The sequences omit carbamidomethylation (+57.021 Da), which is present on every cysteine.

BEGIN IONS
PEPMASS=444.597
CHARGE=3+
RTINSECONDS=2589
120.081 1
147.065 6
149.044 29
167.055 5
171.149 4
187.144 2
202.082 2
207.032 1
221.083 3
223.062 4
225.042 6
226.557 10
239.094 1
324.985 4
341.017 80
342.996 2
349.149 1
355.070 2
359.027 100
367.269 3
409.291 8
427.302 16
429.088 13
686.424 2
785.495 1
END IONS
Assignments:
171.149: a2
686.424: y6
120.081: immonium F
785.495: y7
Candidates, best first:
1. VVSNFVAQALRK | 60%
Measured neutral mass: 1330.769 Da

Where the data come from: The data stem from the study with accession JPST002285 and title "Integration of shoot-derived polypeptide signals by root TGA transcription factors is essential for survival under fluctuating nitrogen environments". Sample organism: Arabidopsis thaliana. Peptides were produced with trypsin as the protease. Recorded with HCD fragmentation (instrument: Orbitrap Exploris 480).